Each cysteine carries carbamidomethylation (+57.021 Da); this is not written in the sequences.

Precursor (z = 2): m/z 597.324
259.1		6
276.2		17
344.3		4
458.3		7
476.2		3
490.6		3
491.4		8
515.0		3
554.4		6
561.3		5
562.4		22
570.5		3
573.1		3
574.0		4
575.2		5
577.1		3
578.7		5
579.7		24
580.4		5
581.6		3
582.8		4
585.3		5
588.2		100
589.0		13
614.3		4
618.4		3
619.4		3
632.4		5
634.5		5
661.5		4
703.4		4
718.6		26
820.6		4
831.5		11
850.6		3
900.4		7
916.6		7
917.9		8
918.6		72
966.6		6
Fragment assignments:
y4+	562.4
y5+	718.6
y6+	831.5
y7+	918.6
b3+	276.2
b5+	476.2
b6+	632.4
b8+	916.6
b5-H2O+	458.3
b6-H2O+	614.3
precursor-H2O++	588.2
Putative IDs:
1. STSSLRRQMK [low, 55%]
2. something unlisted [low, 45%]

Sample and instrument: Origin (species): Mus musculus. The study asks which proteins are induced by TGFβ in the mouse pituitary cell line TtT/GF, which has folliculostellate and pericyte-like properties. SILAC was used: vehicle-treated cells in light medium were mixed with heavy-labelled cells treated with TGFβ or with the TGFβ receptor I inhibitor SB431542, in three experiments, with fractionated samples measured twice. enzyme=trypsin. The instrument in this experiment was LTQ Orbitrap. MS2 resolution: low (0.5 m/z tolerance).